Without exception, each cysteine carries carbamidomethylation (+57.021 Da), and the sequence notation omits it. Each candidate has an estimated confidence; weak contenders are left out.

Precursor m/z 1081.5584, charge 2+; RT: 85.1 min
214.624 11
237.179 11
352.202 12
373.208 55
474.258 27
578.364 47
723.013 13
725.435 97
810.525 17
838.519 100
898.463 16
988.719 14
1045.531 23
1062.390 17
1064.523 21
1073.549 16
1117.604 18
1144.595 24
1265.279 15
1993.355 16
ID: KLYEEINQVFGNGPVTPEK, probability 90%
PTMs: none
Theoretical neutral mass: 2161.1055 Da
Order taken from the database: K1-Q8, G11-V15, P17-K19
Explained peaks:
y3: 373.208
y4: 474.258
y9: 898.463
y10: 1045.531
y11: 1144.595
b9: 1117.604

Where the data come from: This sample is of Homo sapiens origin. Conditions of this sample: material: retinal pigment epithelium, organelle-enriched fraction; clinical group: no AMD (Minnesota Grading System stage 1). Enzymatic digestion was performed using trypsin. Acquisition instrument: Orbitrap Fusion Lumos.